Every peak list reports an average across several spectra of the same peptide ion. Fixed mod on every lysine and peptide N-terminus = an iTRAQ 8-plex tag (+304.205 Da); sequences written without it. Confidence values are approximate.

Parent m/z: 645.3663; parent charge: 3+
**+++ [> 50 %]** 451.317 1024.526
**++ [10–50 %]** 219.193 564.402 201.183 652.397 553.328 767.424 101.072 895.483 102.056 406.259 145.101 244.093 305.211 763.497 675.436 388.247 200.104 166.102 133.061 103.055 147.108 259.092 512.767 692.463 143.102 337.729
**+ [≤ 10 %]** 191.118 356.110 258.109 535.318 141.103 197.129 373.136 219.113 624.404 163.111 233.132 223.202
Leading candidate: TFVDQEFAQIK 0.99
PTMs: only the fixed ones; Formula: C75[13C]14H140N20[15N]2O25; Monoisotopic mass: 1933.0770 Da; Share of listed intensity explained: 68%; Bonds covered: 10 of 10; From protein: Bifunctional aspartokinase/homoserine dehydrogenase 1 (thrA, P00561); Location: 92-102
Interpreted peaks:
mz,ion
101.072,Imm-Q
102.056,Imm-E
191.118,int(FA-CO)
200.104,int(AQ)
219.113,int(FA)
244.093,int(DQ)
258.109,int(QE)
305.211,intact tag
373.136,int(DQE)
406.259,b1
451.317,y1
535.318,b2-H2O
553.328,b2
564.402,y2
624.404,a3
652.397,b3
675.436,y3-NH3
692.463,y3
763.497,y4
767.424,b4
895.483,b5
1024.526,b6

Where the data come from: Origin (species): Escherichia coli. Fragmented using HCD.